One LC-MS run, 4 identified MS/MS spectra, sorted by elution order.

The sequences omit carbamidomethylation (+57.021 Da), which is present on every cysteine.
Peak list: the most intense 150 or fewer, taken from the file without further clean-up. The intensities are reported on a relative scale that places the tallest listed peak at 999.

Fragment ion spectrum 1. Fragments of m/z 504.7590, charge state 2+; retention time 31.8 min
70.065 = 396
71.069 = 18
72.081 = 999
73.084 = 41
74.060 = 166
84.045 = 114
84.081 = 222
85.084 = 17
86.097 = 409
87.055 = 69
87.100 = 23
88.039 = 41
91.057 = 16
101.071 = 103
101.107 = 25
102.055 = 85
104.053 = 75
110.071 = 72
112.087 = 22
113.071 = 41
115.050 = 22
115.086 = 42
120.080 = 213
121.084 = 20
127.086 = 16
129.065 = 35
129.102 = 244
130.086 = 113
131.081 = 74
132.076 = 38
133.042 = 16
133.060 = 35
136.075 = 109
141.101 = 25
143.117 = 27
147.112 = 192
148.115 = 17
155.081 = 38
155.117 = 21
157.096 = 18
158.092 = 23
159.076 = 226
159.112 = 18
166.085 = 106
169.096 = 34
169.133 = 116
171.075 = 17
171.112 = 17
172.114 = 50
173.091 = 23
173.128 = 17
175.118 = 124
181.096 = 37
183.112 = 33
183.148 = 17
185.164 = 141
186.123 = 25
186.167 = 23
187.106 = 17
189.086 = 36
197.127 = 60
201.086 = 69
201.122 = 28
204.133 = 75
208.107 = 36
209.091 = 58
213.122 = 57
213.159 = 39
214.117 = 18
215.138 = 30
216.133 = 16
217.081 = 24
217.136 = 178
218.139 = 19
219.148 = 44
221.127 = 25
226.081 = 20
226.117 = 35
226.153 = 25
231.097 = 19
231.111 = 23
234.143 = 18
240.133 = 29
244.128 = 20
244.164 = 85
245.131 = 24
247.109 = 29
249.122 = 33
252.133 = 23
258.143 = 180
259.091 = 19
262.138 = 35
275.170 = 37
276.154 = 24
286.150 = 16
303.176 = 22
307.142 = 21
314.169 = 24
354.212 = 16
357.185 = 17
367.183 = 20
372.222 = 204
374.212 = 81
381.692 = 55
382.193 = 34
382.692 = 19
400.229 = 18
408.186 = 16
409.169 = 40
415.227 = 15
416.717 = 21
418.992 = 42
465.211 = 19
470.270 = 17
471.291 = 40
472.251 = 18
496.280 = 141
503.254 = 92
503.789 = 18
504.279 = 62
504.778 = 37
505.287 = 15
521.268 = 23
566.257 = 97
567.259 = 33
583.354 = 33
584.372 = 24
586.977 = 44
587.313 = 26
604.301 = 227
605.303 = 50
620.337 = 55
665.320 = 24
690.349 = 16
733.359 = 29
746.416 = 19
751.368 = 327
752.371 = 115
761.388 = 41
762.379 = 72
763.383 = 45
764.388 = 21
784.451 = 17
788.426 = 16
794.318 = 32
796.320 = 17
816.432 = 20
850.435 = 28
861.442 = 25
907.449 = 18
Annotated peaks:
y1: 175.12
y2: 303.18
y3: 374.21
y4++: 252.13
y5: 604.30
y6: 751.37
y7: 850.44
b2: 159.08
b3: 258.14
y1-NH3: 158.09
y2-NH3: 286.15
y3-NH3: 357.19
y6-H2O: 733.36
y6-H2O++: 367.18
y7-H2O++: 416.72
b3-H2O: 240.13
a1: 74.06
a2: 131.08
imm(V): 72.08
imm(E-H2O): 84.05
imm(Q): 101.07
imm(E): 102.06
imm(R-NH3): 112.09
imm(F): 120.08
imm(V) iso1: 73.08
imm(F) iso1: 121.08
y5 iso1: 605.30
y6 iso1: 752.37
Possible identities:
* TGVFTEAQR (confidence 99%)
Monoisotopic mass: 1007.5036 Da
Mass error: -0.2 ppm
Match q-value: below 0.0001
Protein match: Eosinophil peroxidase-like (LOC115581872, A0A671V4J6)
Species: Sparus aurata
Neutral mass: 1007.503 Da

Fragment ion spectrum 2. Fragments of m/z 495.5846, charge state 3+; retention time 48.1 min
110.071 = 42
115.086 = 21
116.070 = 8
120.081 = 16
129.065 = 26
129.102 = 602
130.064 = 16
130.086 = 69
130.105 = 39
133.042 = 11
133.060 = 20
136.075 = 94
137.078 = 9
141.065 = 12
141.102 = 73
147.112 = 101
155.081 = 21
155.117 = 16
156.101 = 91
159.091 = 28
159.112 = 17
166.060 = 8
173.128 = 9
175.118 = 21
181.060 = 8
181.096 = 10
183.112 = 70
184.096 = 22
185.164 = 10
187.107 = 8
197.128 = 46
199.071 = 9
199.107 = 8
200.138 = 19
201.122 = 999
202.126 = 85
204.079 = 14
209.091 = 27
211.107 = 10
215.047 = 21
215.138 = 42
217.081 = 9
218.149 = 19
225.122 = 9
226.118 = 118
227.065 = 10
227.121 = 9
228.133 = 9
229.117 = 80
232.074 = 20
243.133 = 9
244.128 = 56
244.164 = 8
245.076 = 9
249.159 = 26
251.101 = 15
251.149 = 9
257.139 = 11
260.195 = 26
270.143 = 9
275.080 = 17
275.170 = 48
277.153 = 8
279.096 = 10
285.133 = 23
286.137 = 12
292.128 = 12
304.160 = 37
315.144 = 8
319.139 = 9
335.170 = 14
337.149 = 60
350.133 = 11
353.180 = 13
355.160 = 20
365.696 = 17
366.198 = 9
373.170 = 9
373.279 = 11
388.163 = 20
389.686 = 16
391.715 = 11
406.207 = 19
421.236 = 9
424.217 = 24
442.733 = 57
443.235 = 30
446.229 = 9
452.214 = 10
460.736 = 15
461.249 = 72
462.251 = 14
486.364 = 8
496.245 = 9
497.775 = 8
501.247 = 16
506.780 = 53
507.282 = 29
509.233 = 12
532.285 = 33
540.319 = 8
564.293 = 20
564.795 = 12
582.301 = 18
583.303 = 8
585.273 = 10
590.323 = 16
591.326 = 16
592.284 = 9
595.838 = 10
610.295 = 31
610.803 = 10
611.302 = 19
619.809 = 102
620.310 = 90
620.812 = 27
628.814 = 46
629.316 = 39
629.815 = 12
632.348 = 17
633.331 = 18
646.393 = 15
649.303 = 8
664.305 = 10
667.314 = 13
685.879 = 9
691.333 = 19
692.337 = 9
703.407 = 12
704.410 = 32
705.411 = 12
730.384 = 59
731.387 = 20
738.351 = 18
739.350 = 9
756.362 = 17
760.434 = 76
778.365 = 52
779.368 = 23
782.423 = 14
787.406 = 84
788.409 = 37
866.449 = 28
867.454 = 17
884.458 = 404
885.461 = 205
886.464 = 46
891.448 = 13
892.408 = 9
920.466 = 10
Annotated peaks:
y1: 147.11
y2: 218.15
y3: 275.17
y4: 461.25
y5: 532.29
y6: 633.33
y7: 730.38
y7++: 365.70
y8: 787.41
y9: 884.46
y9++: 442.73
y10++: 506.78
y11++: 564.29
y12++: 628.81
b2: 229.12
y1-H2O: 129.10
y1-NH3: 130.09
y2-H2O: 200.14
y4-H2O: 443.24
y9-H2O: 866.45
y10-H2O++: 497.78
y12-H2O++: 619.81
b2-H2O: 211.11
a2: 201.12
internal GA: 129.07
internal PG: 155.08
internal PT-H2O: 181.10
internal PT: 199.11
internal IE-CO: 215.14
internal ED-CO: 217.08
internal IE-H2O: 225.12
internal ED-H2O: 227.07
internal IE: 243.13
internal DK: 244.13
internal ED: 245.08
internal PTA: 270.14
internal AWG: 315.14
internal PGPT: 353.18
internal EDK-H2O: 355.16
internal EDK: 373.17
internal PGPTA: 424.22
internal PGPTAW: 610.30
imm(W): 159.09
y1-H2O iso1: 130.11
a2 iso1: 202.13
y7++ iso1: 366.20
y4 iso1: 462.25
y10++ iso1: 507.28
y11++ iso1: 564.80
internal PGPTAW iso1: 611.30
y12-H2O++ iso1: 620.31
y12-H2O++ iso2: 620.81
y12++ iso1: 629.32
y12++ iso2: 629.82
y7 iso1: 731.39
y8 iso1: 788.41
y9-H2O iso1: 867.45
y9 iso1: 885.46
y9 iso2: 886.46
Possible identities:
* DIEDKPGPTAWGAK (confidence 99%)
Monoisotopic mass: 1483.7307 Da
Mass error: +0.8 ppm
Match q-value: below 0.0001
Protein match: Actin-related protein 2/3 complex subunit (zgc:86896, A0A671UDP1)
Species: Sparus aurata
Neutral mass: 1483.732 Da
Looks chimeric with: ACNCLLLK, charge 2, m/z 496.26; its peaks: b2 232.07, y2 260.20, y3 373.28, y4 486.36, y5 646.39, y6 760.43, y7 920.47

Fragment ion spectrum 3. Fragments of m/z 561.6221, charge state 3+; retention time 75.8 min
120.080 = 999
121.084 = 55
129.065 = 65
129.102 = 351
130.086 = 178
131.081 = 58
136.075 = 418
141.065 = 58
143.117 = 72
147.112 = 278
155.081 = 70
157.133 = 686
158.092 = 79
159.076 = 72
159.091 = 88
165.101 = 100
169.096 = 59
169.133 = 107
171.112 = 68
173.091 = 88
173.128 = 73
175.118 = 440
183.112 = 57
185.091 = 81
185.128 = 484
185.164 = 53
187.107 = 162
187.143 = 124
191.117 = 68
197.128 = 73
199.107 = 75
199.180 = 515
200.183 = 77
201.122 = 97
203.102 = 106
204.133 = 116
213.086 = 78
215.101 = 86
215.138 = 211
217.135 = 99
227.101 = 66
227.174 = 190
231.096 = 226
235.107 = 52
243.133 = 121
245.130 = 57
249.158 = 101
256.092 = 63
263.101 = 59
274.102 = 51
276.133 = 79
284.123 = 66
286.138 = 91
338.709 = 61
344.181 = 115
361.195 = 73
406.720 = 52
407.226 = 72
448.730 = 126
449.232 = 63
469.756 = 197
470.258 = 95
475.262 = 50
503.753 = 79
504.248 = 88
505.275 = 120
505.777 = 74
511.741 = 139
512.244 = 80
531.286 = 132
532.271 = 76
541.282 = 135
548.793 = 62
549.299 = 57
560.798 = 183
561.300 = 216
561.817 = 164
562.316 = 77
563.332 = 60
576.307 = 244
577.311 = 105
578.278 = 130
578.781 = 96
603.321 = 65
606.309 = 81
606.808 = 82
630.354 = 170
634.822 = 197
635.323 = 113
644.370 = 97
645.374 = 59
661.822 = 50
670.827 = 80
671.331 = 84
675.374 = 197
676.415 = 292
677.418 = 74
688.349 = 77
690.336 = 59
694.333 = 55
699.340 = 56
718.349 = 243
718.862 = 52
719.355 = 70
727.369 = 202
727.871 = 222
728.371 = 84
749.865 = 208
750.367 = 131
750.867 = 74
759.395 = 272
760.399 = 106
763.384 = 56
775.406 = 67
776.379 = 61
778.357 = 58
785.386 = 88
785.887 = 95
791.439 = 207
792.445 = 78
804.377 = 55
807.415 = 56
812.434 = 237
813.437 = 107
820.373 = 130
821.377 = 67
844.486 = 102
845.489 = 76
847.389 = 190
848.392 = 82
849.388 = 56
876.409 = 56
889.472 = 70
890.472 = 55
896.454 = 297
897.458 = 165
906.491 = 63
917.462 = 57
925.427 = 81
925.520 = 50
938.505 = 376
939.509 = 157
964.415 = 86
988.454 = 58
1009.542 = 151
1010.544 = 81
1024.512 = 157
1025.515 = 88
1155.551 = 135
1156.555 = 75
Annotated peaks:
y1: 175.12
y4: 531.29
y5: 630.35
y6: 759.40
y7: 896.45
y7++: 448.73
y8: 1024.51
y9: 1155.55
y9++: 578.28
y10++: 634.82
y11++: 699.34
y12++: 749.87
y13++: 785.39
b2: 185.13
y1-NH3: 158.09
y8-H2O++: 503.75
y8-NH3++: 504.25
y11-H2O++: 690.34
y13-H2O++: 776.38
a2: 157.13
internal TEL: 344.18
y7++ iso1: 449.23
y9++ iso1: 578.78
y10++ iso1: 635.32
y12++ iso1: 750.37
y12++ iso2: 750.87
y6 iso1: 760.40
y13++ iso1: 785.89
y7 iso1: 897.46
y8 iso1: 1025.52
y9 iso1: 1156.56
Possible identities:
* LATELMQHEVNLER (confidence 99%)
Monoisotopic mass: 1681.8458 Da
Mass error: -0.8 ppm
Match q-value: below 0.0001
Protein match: Rho GTPase-activating protein 17 (arhgap17b, A0A671YHQ2)
Species: Sparus aurata
Neutral mass: 1681.844 Da
Looks chimeric with: IILEDGNLHVTSGVGR, charge 3, m/z 560.64; its peaks: b2 227.17, y5 475.26, y6 576.31, y7 675.37, y8 812.43, y9 925.52

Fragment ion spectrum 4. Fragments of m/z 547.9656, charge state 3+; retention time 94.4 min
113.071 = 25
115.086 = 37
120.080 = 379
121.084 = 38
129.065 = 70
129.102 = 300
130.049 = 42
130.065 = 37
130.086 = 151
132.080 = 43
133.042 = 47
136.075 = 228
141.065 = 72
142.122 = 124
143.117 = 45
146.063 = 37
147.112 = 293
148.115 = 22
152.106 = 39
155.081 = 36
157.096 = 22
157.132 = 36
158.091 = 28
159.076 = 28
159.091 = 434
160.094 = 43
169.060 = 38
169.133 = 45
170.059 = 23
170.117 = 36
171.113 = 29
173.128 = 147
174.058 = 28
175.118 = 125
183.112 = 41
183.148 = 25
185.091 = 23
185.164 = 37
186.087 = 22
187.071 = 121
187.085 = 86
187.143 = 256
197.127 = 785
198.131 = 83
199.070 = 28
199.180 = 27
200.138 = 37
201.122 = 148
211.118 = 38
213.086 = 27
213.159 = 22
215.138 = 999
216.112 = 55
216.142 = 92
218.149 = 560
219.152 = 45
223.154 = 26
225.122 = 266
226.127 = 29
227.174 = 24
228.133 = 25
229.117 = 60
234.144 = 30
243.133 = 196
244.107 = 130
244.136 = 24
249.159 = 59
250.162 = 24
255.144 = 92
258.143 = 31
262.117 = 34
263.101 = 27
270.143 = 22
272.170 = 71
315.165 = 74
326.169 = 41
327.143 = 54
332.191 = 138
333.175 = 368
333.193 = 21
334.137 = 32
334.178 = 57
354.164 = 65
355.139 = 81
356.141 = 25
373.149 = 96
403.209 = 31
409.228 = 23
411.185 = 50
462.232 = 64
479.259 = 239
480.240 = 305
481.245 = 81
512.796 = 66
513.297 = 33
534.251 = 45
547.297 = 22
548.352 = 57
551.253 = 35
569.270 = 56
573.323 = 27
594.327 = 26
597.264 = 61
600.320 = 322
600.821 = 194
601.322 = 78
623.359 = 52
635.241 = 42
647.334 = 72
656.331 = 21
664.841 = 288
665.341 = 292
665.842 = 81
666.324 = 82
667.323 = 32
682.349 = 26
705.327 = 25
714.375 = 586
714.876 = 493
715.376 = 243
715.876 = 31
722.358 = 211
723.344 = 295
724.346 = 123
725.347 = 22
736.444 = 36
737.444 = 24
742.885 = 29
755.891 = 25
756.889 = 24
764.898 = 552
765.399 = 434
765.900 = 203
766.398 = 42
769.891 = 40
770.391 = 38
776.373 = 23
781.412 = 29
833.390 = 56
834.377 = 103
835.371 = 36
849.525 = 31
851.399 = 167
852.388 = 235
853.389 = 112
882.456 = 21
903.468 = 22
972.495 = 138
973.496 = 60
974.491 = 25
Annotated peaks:
y1: 175.12
y2: 272.17
y3: 403.21
y4: 534.25
y5: 647.33
y6: 776.37
y8: 972.50
y10++: 600.32
y11++: 664.84
y12++: 714.38
y13++: 764.90
b2: 215.14
y1-NH3: 158.09
y2-NH3: 255.14
y11-NH3++: 656.33
y13-H2O++: 755.89
b2-H2O: 197.13
a2: 187.14
internal PVE: 326.17
b2-H2O iso1: 198.13
b2 iso1: 216.14
y10++ iso1: 600.82
y10++ iso2: 601.32
y11++ iso1: 665.34
y11++ iso2: 665.84
y12++ iso1: 714.88
y12++ iso2: 715.38
y12++ iso3: 715.88
y13++ iso1: 765.40
y13++ iso2: 765.90
y13++ iso3: 766.40
y8 iso1: 973.50
y8 iso2: 974.49
Possible identities:
* ITVEARPVELMMPR (confidence 99%)
Monoisotopic mass: 1640.8742 Da
Mass error: +0.5 ppm
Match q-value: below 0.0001
Protein match: Interferon-induced protein 35 (IFI35, A0A671X926)
Species: Sparus aurata
Neutral mass: 1640.875 Da

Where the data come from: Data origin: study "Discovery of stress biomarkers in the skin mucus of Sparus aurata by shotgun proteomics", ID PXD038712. Sample species: Sparus aurata. Experimental condition: material: skin mucus; treatment: hypoxia. The proteins underwent trypsin digestion. MS/MS acquired on Q Exactive.